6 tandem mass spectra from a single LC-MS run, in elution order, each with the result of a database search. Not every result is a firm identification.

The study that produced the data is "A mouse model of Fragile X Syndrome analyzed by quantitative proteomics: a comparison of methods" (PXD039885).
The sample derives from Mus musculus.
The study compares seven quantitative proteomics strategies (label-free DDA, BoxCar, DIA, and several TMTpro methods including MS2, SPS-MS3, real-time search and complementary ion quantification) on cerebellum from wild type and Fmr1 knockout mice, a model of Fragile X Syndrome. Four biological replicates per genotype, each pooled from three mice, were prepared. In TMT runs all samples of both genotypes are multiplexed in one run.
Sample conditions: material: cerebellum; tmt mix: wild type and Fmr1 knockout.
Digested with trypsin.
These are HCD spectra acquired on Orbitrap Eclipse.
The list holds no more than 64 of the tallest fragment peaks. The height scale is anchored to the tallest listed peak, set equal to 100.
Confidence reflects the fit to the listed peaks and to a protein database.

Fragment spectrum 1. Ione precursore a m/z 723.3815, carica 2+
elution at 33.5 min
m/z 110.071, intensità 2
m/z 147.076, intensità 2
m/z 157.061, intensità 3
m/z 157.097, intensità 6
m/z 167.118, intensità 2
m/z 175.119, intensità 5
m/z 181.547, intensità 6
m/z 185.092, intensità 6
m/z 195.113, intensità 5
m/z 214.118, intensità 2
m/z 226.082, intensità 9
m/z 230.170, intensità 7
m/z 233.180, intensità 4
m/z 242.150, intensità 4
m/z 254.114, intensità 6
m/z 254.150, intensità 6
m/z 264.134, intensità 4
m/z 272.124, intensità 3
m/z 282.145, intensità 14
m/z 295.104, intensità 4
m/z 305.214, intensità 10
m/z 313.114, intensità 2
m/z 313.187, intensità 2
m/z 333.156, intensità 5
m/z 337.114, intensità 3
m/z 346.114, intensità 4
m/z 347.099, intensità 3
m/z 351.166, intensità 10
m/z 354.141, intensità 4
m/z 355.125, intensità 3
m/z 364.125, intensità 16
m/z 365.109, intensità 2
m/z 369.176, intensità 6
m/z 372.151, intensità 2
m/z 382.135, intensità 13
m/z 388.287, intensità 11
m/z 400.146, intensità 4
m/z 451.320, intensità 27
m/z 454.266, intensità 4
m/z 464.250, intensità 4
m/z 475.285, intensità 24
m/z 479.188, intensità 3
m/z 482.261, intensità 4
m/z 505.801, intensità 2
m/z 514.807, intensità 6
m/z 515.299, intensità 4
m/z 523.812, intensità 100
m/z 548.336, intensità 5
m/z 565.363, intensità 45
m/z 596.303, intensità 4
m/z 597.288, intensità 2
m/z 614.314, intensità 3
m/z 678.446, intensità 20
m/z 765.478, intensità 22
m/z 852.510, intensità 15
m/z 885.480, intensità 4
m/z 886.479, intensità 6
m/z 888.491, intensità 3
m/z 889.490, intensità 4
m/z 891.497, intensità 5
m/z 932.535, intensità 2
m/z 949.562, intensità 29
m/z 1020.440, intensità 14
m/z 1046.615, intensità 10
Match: unassigned

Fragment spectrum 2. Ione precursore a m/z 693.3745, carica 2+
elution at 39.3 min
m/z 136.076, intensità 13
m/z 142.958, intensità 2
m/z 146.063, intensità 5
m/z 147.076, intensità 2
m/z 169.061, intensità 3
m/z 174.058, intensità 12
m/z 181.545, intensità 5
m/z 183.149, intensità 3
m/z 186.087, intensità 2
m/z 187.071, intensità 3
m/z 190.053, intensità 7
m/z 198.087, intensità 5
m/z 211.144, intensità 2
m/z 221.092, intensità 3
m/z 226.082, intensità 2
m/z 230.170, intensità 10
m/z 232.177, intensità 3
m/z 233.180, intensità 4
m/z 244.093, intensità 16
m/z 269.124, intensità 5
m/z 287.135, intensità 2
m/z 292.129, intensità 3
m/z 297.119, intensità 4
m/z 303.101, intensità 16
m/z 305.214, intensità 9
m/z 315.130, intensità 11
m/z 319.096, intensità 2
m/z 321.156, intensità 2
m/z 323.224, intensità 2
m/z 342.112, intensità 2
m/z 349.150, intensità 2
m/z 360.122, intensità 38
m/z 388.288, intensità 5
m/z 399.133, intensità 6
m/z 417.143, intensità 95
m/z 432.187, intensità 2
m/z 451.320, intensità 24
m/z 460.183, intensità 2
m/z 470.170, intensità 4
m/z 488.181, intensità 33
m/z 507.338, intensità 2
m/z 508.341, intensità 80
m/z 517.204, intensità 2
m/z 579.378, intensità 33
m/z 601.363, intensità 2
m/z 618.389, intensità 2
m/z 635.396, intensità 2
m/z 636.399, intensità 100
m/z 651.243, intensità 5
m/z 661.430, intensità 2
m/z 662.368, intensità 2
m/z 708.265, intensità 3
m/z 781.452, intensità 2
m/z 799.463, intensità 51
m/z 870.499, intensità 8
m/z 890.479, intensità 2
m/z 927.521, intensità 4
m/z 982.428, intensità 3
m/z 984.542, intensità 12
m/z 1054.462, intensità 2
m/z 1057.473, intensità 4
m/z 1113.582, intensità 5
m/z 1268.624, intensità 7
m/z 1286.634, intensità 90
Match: no confident match

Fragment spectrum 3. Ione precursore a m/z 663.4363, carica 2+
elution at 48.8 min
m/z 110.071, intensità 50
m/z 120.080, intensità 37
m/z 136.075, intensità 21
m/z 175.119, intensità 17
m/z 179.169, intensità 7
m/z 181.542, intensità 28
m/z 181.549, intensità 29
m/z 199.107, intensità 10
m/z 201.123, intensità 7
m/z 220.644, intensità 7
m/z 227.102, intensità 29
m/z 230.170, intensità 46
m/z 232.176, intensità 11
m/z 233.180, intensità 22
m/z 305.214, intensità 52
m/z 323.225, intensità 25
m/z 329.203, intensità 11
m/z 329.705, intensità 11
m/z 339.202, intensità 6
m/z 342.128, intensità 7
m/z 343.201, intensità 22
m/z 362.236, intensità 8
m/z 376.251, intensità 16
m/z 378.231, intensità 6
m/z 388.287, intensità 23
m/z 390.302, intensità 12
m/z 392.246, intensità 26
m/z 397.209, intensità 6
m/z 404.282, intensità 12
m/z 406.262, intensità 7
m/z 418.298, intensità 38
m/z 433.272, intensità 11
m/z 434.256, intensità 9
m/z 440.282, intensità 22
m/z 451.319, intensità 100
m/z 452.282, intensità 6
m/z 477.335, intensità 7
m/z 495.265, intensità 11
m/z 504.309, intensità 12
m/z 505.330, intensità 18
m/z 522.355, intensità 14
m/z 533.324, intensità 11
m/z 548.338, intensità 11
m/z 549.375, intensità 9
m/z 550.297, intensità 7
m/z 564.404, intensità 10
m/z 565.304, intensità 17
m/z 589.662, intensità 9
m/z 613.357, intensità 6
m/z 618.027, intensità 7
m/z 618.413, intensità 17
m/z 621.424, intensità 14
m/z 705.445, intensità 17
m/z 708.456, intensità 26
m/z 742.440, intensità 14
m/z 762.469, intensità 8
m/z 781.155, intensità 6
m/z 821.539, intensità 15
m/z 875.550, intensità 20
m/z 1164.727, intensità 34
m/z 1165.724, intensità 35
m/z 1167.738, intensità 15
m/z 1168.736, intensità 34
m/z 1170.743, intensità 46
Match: [TMTpro]-SLLSGLK[TMTpro]
Conf.: strong
Precursor mass error: +0.4 ppm | Intensity explained: 27%
Fragment matches:
m/z 110.071, intensità 50 <?>
m/z 120.080, intensità 37 <?>
m/z 136.075, intensità 21 <?>
m/z 175.119, intensità 17 <?>
m/z 179.169, intensità 7 <?>
m/z 181.542, intensità 28 <?>
m/z 181.549, intensità 29 <?>
m/z 199.107, intensità 10 <?>
m/z 201.123, intensità 7 <?>
m/z 220.644, intensità 7 <?>
m/z 227.102, intensità 29 <?>
m/z 230.170, intensità 46 <?>
m/z 232.176, intensità 11 <?>
m/z 233.180, intensità 22 <?>
m/z 305.214, intensità 52 <cleaved tag>
m/z 323.225, intensità 25 <?>
m/z 329.203, intensità 11 <?>
m/z 329.705, intensità 11 <?>
m/z 339.202, intensità 6 <?>
m/z 342.128, intensità 7 <?>
m/z 343.201, intensità 22 <?>
m/z 362.236, intensità 8 <?>
m/z 376.251, intensità 16 <?>
m/z 378.231, intensità 6 <?>
m/z 388.287, intensità 23 <?>
m/z 390.302, intensità 12 <?>
m/z 392.246, intensità 26 <b1>
m/z 397.209, intensità 6 <?>
m/z 404.282, intensità 12 <?>
m/z 406.262, intensità 7 <?>
m/z 418.298, intensità 38 <?>
m/z 433.272, intensità 11 <?>
m/z 434.256, intensità 9 <?>
m/z 440.282, intensità 22 <?>
m/z 451.319, intensità 100 <y1>
m/z 452.282, intensità 6 <?>
m/z 477.335, intensità 7 <a2>
m/z 495.265, intensità 11 <?>
m/z 504.309, intensità 12 <?>
m/z 505.330, intensità 18 <b2>
m/z 522.355, intensità 14 <?>
m/z 533.324, intensità 11 <?>
m/z 548.338, intensità 11 <?>
m/z 549.375, intensità 9 <?>
m/z 550.297, intensità 7 <?>
m/z 564.404, intensità 10 <y2>
m/z 565.304, intensità 17 <?>
m/z 589.662, intensità 9 <?>
m/z 613.357, intensità 6 <?>
m/z 618.027, intensità 7 <?>
m/z 618.413, intensità 17 <b3>
m/z 621.424, intensità 14 <y3>
m/z 705.445, intensità 17 <b4>
m/z 708.456, intensità 26 <y4>
m/z 742.440, intensità 14 <?>
m/z 762.469, intensità 8 <b5>
m/z 781.155, intensità 6 <?>
m/z 821.539, intensità 15 <y5>
m/z 875.550, intensità 20 <b6>
m/z 1164.727, intensità 34 <?>
m/z 1165.724, intensità 35 <?>
m/z 1167.738, intensità 15 <?>
m/z 1168.736, intensità 34 <?>
m/z 1170.743, intensità 46 <?>

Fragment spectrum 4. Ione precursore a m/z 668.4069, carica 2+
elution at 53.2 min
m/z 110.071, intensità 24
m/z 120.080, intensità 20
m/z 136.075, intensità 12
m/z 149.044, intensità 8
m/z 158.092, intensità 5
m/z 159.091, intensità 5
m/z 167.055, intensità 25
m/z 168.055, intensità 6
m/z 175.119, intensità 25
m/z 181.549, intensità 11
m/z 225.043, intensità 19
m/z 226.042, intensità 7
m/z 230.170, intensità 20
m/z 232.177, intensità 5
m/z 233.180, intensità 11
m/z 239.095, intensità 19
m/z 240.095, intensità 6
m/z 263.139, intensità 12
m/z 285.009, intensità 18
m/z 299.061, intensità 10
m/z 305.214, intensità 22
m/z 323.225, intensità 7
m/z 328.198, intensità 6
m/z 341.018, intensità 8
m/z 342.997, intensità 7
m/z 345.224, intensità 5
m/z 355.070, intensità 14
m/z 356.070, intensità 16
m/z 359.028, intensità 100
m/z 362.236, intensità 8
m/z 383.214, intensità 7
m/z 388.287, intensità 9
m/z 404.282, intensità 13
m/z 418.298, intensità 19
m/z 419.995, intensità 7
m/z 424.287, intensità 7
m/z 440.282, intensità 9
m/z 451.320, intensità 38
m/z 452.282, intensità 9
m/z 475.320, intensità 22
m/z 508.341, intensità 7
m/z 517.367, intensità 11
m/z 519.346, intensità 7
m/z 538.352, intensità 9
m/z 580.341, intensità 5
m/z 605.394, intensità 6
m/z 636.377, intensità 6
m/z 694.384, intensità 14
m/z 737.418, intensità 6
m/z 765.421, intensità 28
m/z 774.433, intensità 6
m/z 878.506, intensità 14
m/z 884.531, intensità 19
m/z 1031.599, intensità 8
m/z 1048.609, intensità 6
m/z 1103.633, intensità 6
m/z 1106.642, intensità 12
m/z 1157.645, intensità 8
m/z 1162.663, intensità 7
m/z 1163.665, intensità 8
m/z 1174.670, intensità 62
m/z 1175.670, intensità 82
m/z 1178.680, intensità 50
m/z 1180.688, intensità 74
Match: none found

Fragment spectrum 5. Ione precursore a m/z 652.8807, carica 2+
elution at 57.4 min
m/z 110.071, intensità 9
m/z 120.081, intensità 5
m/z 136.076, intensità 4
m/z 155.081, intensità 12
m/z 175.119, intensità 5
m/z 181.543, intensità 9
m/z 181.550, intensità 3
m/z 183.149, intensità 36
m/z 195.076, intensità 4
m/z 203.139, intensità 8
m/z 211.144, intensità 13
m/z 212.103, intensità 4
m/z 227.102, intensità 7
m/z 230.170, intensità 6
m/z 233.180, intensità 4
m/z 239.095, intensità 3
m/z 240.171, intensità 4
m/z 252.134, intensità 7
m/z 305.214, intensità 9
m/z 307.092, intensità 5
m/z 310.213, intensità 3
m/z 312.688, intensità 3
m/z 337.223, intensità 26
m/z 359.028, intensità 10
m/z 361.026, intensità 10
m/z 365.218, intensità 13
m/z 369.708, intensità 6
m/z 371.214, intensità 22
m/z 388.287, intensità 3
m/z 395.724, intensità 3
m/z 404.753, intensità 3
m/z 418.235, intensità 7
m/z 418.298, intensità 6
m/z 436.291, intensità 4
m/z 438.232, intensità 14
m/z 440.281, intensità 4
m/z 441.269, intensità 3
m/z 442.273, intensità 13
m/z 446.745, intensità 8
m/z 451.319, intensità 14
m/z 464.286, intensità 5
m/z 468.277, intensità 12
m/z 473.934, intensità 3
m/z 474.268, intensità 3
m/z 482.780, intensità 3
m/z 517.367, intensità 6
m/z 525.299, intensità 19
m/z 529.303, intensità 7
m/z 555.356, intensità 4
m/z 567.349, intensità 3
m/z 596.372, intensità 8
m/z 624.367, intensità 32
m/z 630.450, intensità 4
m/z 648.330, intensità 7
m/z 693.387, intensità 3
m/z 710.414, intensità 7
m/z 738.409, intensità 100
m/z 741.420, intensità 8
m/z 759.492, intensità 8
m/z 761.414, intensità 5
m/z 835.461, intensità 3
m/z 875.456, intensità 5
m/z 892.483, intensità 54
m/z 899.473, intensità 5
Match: unidentified

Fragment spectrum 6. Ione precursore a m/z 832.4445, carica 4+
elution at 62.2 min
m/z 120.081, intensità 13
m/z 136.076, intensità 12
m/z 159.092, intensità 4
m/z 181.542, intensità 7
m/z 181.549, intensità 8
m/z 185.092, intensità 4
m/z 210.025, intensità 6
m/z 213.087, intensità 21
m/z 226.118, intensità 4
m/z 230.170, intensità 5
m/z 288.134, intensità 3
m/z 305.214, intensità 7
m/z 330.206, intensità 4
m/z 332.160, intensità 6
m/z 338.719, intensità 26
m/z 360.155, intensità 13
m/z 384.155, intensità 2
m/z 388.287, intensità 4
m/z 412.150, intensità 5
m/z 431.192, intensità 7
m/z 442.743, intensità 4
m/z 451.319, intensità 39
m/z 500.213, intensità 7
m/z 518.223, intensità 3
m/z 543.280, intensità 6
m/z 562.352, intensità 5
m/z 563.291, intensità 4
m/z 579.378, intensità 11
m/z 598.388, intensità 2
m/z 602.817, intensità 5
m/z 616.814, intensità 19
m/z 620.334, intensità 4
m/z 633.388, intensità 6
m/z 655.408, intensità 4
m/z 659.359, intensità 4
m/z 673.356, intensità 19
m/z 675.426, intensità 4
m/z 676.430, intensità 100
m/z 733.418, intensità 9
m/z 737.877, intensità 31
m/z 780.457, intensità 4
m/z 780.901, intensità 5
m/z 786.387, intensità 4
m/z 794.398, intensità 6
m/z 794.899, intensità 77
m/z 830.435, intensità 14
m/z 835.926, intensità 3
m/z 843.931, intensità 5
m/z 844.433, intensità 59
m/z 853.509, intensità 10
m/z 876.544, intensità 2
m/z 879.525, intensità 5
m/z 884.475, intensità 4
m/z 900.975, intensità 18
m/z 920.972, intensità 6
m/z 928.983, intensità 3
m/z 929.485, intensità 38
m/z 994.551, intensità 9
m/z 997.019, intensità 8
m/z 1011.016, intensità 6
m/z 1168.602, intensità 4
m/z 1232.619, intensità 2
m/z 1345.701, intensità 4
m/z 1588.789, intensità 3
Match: not identified